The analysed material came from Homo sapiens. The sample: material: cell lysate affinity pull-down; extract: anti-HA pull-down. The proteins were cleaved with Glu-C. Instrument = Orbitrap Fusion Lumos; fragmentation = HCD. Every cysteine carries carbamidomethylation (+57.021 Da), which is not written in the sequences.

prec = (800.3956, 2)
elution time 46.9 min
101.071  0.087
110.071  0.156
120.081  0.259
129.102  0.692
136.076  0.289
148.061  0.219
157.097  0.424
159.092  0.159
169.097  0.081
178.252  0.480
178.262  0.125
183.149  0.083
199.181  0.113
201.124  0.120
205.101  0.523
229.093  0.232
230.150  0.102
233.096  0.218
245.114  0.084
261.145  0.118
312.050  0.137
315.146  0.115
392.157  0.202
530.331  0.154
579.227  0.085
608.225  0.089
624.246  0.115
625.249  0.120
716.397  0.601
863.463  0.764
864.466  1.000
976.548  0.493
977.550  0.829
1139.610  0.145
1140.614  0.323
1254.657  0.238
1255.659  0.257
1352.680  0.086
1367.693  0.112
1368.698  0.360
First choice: TMNNYLFGERLLE [0.99]
PTMs: none | Error: +0.2 ppm | Matched intensity: 39% | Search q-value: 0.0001 | Protein: MKI67 FHA domain-interacting nucleolar phosphoprotein (NIFK, Q9BYG3) | Residues: 105-117 | Protein's organism: Homo sapiens | Observed mass: 1598.777 Da
Matched peaks:
  120.081 imm. F
  136.076 imm. Y
  148.061 y1
  205.101 a2
  233.096 b2
  261.145 y2
  392.157 internal-NNY
  530.331 y4
  624.246 b5
  716.397 y6
  863.463 y7
  976.548 y8
  1139.610 y9
  1367.693 y11